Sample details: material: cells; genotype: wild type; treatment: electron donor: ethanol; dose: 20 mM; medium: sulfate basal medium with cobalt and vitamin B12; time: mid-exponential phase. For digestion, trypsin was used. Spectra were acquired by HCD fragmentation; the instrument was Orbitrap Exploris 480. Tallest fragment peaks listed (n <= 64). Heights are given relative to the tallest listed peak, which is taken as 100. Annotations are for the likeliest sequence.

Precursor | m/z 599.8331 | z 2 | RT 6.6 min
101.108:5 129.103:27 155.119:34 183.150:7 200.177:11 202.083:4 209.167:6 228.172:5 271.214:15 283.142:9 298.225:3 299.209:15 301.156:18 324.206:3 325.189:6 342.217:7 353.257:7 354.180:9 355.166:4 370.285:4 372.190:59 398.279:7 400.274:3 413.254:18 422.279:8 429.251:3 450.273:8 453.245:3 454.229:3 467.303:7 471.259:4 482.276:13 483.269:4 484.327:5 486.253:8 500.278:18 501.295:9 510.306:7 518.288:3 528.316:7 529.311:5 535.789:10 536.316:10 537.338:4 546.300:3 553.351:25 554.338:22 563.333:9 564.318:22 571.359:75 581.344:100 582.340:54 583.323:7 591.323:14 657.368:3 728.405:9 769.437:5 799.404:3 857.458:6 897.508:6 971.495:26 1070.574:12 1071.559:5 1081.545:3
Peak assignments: {"971.495": "y8", "591.323": "precursor-NH3++", "1070.574": "y9", "200.177": "a2", "535.789": "y9++", "728.405": "y6", "486.253": "y8++", "342.217": "b3", "857.458": "y7", "325.189": "b3-NH3", "228.172": "b2", "101.108": "a1", "529.311": "y4", "471.259": "b4", "400.274": "y3", "657.368": "y5", "453.245": "b4-H2O", "324.206": "b3-H2O", "799.404": "b7", "454.229": "b4-NH3"}
Peptide candidates:
1) KVNEAQEKPR | 99%
Molecular formula: C50H87N17O17 | Monoisotopic mass: 1197.6466 Da | Precursor mass error: +4.2 ppm | Explained intensity: 18% | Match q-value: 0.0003